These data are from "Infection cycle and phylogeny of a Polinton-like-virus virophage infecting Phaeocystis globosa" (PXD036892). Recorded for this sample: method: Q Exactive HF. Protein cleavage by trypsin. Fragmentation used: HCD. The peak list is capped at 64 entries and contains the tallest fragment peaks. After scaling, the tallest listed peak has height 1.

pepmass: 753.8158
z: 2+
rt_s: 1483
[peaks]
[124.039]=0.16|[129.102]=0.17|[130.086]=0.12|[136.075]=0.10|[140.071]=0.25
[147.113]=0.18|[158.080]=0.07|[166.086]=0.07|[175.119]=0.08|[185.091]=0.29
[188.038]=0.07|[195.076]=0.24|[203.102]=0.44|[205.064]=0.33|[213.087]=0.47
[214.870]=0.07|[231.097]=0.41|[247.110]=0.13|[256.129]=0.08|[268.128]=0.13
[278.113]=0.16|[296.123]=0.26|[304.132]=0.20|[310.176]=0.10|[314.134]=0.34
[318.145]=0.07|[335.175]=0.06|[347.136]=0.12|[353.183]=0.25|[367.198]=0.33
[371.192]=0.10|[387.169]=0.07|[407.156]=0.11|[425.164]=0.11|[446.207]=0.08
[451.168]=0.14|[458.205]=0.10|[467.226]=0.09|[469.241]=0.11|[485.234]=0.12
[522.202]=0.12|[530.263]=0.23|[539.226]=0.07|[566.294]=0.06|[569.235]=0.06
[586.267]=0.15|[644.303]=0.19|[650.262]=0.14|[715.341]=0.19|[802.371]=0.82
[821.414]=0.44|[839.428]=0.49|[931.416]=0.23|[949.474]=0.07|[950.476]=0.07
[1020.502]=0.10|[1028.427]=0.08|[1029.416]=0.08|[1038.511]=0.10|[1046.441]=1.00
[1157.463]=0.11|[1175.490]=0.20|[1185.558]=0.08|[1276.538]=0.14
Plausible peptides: {"ETTEN[Deamidated]ESANYGYK": "99%"}
Mods: deamidation on N5
Formula: C63H91N15O28
Monoisotopic mass: 1505.6158 Da
Error: +0.8 ppm
Explained intensity: 50%
Backbone bonds with an ion: 11 of 12
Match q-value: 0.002
Neutral mass: 1505.617 Da
Assigned peaks: y9 = 1046.441; y7 = 802.371; b2-H2O = 213.087; a2 = 203.102; b2 = 231.097; b3-H2O = 314.134; y3 = 367.198; y8 = 931.416; y4 = 530.263; y10 = 1175.490; y5 = 644.303; y6 = 715.341; y1 = 147.113; y1-H2O = 129.102; NY internal = 278.113; y11 = 1276.538; y1-NH3 = 130.086; immonium Y = 136.075; y2 = 310.176; y9-H2O = 1028.427; y9-NH3 = 1029.416